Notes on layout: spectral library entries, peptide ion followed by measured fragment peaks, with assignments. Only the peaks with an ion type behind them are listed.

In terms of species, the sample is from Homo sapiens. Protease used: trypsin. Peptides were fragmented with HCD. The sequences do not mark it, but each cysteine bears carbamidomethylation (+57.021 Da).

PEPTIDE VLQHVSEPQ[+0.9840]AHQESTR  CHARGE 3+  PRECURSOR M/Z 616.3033
110.071 43 imm. H
175.118 9 y(1)
185.164 28 a(2)
209.139 18 internal-HV-CO
213.159 15 b(2)
227.102 10 internal-EP
237.134 24 internal-HV
266.123 9 internal-QH
341.217 9 b(3)
363.198 12 y(3)
379.178 27 y(6)++
414.699 25 y(7)++
435.198 9 internal-PQ[+0.9840]AH
450.280 15 a(4)
478.276 22 b(4)
492.240 24 y(4)
502.902 37 y(13)+++
527.748 100 y(9)++
549.348 10 a(5)
577.344 19 b(5)
610.632 11 precursor-NH3+++
620.297 49 y(5)
635.784 45 y(11)++
685.319 39 y(12)++
753.847 39 y(13)++
757.355 27 y(6)
775.401 14 b(7)-H2O
793.418 18 b(7)
809.368 16 y(14)-NH3++
828.393 21 y(7)
1054.486 38 y(9)
1090.543 10 b(10)
1270.563 26 y(11)
Est. probability: 99%

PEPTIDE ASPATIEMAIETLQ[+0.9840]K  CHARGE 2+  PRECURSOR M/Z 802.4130
129.103 8 y(1)-H2O
141.102 32 internal-PA-CO
169.097 52 internal-PA
238.118 12 b(3)-H2O
243.133 9 internal-IE
252.134 84 internal-PAT-H2O
258.146 21 y(2)-H2O
270.144 51 internal-PAT
276.154 8 y(2)
327.167 7 b(4)
383.230 8 internal-PATI
410.204 10 b(5)-H2O
428.210 8 b(5)
490.285 59 y(4)
523.286 12 b(6)-H2O
619.327 26 y(5)
714.371 26 y(13)-H2O++
714.878 27 y(13)-H2O++ isotope
732.413 44 y(6)
934.486 49 y(8)
1063.534 100 y(9)
1176.620 30 y(10)
1277.679 47 y(11)
1348.699 11 y(12)
Est. probability: 99%

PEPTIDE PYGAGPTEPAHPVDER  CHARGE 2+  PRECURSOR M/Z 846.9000
175.119 17 y(1)
233.128 33 a(2)
261.122 10 b(2)
304.161 83 y(2)
318.145 36 b(3)
361.187 13 a(4)
389.181 15 b(4)
418.205 11 a(5)
446.204 11 b(5)
615.308 77 y(5)
624.302 8 y(11)++
652.813 15 y(12)++
716.844 16 y(14)++
752.361 14 y(6)
755.336 13 b(8)-H2O
773.347 21 b(8)
798.378 11 y(15)++
920.456 100 y(8)
1049.498 10 y(9)
1050.505 14 a(11)
1078.495 24 b(11)
1150.543 8 y(10)
1247.600 44 y(11)
1304.615 35 y(12)
1375.661 9 y(13)
1389.639 19 b(14)
1432.685 20 y(14)
Est. probability: 99%